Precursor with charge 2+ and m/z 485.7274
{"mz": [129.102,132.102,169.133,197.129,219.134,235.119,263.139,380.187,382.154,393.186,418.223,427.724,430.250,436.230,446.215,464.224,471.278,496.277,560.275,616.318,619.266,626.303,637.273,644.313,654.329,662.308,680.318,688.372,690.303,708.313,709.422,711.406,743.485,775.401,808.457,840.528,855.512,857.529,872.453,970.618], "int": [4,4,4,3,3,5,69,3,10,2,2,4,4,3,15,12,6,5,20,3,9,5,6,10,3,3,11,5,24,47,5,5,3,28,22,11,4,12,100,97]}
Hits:
1) M[Oxidation]PHPASAPF, probability 85%
Chemical formula: C44H63N11O12S
Mass error: +2.5 ppm
Cleavages seen: 3 of 8
Species: Homo sapiens
Order taken from the database: M1-H3, P4-S6, P8-F9
Fragment annotation: 263.139 [y2], 382.154 [b3], 393.186 [internal HPAS], 619.266 [b6-H2O], 637.273 [b6], 644.313 [b7-CH4SO], 680.318 [a7], 690.303 [b7-H2O], 708.313 [b7]

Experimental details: This sample is of Homo sapiens origin. Recorded for this sample: strain: C1R.B*07:02; material: B-lymphoblastoid cells; genotype: transfected with HLA-B*07:02; treatment: uninfected; extract: HLA class I peptides immunopurified with W6/32 antibody; fraction: pool 5. Digestion: none; peptides measured without protease treatment. Mass spectrometer used: Q Exactive.